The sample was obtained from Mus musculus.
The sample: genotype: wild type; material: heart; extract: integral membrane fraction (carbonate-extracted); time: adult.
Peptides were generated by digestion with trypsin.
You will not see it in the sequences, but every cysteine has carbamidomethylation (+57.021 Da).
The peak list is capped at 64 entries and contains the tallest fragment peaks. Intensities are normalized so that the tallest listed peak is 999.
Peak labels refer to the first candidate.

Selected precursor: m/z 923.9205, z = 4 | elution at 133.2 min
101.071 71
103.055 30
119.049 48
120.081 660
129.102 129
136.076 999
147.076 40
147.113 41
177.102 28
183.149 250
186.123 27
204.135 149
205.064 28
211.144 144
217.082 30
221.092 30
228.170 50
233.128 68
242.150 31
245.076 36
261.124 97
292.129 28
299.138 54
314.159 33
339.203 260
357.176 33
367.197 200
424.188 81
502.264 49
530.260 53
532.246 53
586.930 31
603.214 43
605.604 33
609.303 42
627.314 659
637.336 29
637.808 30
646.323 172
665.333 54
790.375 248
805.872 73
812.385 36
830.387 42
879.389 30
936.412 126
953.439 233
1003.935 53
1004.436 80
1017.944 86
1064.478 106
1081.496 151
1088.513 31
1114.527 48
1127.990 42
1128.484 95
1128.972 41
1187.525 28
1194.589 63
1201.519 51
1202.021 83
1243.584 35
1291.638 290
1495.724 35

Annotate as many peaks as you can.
[(147.11, "y(1) +K"), (204.14, "y(2) +G"), (367.20, "y(3) +Y"), (530.26, "y(4) +Y"), (627.31, "y(5) +P"), (314.16, "y(5)²⁺"), (790.38, "y(6) +Y"), (953.44, "y(7) +Y"), (1081.50, "y(8) +Q"), (1194.59, "y(9) +L"), (1291.64, "y(10) +P"), (646.32, "y(10)²⁺"), (1495.72, "y(12) +GF"), (245.08, "b(2) +DE"), (830.39, "b(7)"), (1114.53, "b(10) +GNI"), (1243.58, "b(11) +E"), (805.87, "b(14)²⁺ +YFG"), (879.39, "b(15)²⁺ +M[+15.9949]"), (605.60, "b(16)³⁺ +G"), (936.41, "b(17)²⁺ +G"), (1017.94, "b(18)²⁺ +Y"), (1127.99, "b(20)²⁺ +YG"), (1201.52, "b(21)²⁺ +F"), (129.10, "y(1)-H2O"), (186.12, "y(2)-H2O"), (1064.48, "y(8)-NH3"), (637.81, "y(10)-NH3²⁺"), (812.39, "b(7)-H2O"), (217.08, "a(2)"), (183.15, "internal PL-CO"), (205.06, "internal GM[+15.9949]"), (211.14, "internal PL"), (221.09, "internal GY"), (228.17, "internal KV"), (233.13, "internal YP-CO"), (242.15, "internal LQ"), (261.12, "internal YP"), (292.13, "internal QY"), (339.20, "internal PLQ"), (357.18, "internal NIE"), (424.19, "internal YYP"), (502.26, "internal PLQY"), (665.33, "internal PLQYY"), (101.07, "imm. Q"), (120.08, "imm. F"), (136.08, "imm. Y"), (1128.48, "b(20)²⁺ isotope"), (1202.02, "b(21)²⁺ isotope")]

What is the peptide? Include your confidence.
DEDKDKVGNIEYFGM[+15.9949]GGYYGFPLQYYPYYGK (high)

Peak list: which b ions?
b2, b7, b10, b11, b14, b15, b16, b17, b18, b20 and b21.

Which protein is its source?
Sodium/potassium-transporting ATPase subunit beta-1 (Atp1b1, P14094), residues 219 to 249.